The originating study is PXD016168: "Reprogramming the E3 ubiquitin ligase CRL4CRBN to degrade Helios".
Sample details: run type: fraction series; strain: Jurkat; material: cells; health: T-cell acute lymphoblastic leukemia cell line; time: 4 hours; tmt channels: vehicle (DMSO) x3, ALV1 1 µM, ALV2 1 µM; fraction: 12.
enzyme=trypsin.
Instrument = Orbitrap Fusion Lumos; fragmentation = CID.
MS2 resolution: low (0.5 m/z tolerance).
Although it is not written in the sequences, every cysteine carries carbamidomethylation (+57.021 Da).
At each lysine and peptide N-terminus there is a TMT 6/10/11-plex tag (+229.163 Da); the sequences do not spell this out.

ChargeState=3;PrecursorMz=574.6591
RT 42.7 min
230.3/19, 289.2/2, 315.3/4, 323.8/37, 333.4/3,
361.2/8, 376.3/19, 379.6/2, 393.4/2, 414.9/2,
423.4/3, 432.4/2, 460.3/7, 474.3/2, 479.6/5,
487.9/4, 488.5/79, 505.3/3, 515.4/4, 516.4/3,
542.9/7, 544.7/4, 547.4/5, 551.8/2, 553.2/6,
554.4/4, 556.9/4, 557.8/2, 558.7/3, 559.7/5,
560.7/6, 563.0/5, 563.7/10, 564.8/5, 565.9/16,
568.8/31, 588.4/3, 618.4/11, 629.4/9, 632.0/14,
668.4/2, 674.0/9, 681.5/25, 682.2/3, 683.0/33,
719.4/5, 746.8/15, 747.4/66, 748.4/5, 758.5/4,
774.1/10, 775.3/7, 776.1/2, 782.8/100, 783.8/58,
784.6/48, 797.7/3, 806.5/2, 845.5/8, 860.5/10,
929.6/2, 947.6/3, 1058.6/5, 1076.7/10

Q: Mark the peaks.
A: {"323.8": "y3^2", "361.2": "b1", "376.3": "y1", "432.4": "a2", "460.3": "b2", "488.5": "y6^2", "547.4": "b3", "568.8": "precursor-H2O^3", "588.4": "y8^2", "618.4": "b4", "629.4": "y3-NH3", "632.0": "y9^2", "674.0": "b10^2", "681.5": "y10^2", "747.4": "b5", "748.4": "b5 iso1", "758.5": "y4-NH3", "845.5": "y5-NH3", "860.5": "b6", "947.6": "b7", "1076.7": "b8"}

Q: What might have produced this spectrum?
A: MVSAEISENRK (prob. 0.99)

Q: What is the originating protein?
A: Splicing regulator SDE2 (SDE2, Q6IQ49), residues 182 to 192.

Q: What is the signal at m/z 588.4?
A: The peak at m/z 588.4 comes from y8^2, that is, the last 8 residues (AEISENRK), charge 2+.

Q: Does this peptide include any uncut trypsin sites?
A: Cleavage did not occur after R10; the total is 1.

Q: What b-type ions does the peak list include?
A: b1, b2, b3, b4, b5, b6, b7, b8 and b10.